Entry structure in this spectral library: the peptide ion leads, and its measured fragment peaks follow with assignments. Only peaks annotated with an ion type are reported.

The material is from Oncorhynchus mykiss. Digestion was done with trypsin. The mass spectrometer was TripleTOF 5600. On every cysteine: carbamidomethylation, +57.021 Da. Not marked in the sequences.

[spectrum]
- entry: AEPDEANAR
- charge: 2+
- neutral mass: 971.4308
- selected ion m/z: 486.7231
772.360 = 999 (y7+); 675.303 = 487 (y6+); 560.281 = 465 (y5+); 431.235 = 77 (y4+)
Confidence: 99%

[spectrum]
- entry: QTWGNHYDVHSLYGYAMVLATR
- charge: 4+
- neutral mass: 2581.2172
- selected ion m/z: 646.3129
460.286 = 999 (y4+); 559.352 = 653 (y5+); 347.205 = 410 (y3+); 690.395 = 384 (y6+);
938.408 = 242 (b16-NH3++); 1892.840 = 226 (b16+); 1641.711 = 177 (b14-NH3+); 761.432 = 171 (y7+);
654.781 = 120 (b11-NH3++); 985.391 = 119 (b8-NH3+); 829.857 = 109 (b14++); 1084.441 = 98 (b9-NH3+);
276.168 = 87 (y2+); 259.141 = 81 (y2-NH3+); 937.911 = 78 (b16-H2O++); 1821.780 = 76 (b15+);
984.403 = 76 (b8-H2O+); 330.172 = 73 (y3-NH3+); 611.262 = 70 (b10-NH3++); 820.873 = 60 (b14-H2O++);
1012.455 = 60 (b17++); 1804.792 = 60 (b15-NH3+); 663.282 = 54 (b11++); 1083.483 = 49 (b9-H2O+);
2005.866 = 43 (b17-H2O+); 201.124 = 43 (internal-SL); 1101.482 = 40 (b9+); 870.346 = 40 (b7-NH3+);
1144.565 = 38 (y10+); 443.256 = 38 (y4-NH3+); 1420.640 = 38 (b12-H2O+); 792.368 = 38 (b13-H2O++);
235.109 = 32 (internal-YA); 792.857 = 32 (b13-NH3++); 801.361 = 32 (b13++)
Confidence: 99%